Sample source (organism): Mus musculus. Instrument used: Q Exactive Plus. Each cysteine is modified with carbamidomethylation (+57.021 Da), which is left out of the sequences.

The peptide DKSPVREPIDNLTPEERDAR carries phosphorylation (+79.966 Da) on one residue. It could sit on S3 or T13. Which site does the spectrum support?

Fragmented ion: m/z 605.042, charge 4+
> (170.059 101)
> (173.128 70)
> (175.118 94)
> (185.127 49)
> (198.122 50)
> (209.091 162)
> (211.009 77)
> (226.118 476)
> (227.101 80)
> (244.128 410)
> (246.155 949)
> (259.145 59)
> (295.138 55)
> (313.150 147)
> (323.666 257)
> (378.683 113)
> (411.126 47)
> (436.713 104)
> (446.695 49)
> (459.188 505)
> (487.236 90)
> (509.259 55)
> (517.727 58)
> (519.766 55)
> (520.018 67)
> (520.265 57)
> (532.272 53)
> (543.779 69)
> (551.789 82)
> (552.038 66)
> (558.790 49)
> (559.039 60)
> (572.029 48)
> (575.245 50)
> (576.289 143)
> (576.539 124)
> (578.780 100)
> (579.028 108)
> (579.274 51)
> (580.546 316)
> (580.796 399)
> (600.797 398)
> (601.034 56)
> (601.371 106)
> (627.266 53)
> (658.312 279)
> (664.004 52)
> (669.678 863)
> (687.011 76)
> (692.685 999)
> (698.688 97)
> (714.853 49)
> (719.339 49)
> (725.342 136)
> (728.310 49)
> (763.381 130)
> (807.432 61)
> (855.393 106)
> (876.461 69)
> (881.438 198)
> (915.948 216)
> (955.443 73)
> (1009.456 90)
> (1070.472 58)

S3 accounts for y11^2 at 658.312, y17^3 at 669.678 and y13^2 at 763.381, which T13 cannot do. The peptide is DKS[Phospho]PVREPIDNLTPEERDAR, with the modification on S3.

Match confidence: 99%
Ion assignments: 175.118 (y1), 226.118 (b2-H2O), 227.101 (b2-NH3), 244.128 (b2), 246.155 (y2), 259.145 (y4^2), 313.150 (b3-H3PO4), 323.666 (y5^2), 411.126 (b3), 436.713 (y7^2), 446.695 (b7^2), 487.236 (y8^2), 509.259 (y13^3), 543.779 (y9^2), 576.289 (y19^4), 576.539 (y19^4 iso1), 580.546 (precursor-H3PO4^4), 580.796 (precursor-H3PO4^4 iso1), 600.797 (y10^2), 627.266 (internal-PEERD), 658.312 (y11^2), 669.678 (y17^3), 714.853 (y12^2), 725.342 (y18^3), 763.381 (y13^2), 855.393 (y7-NH3)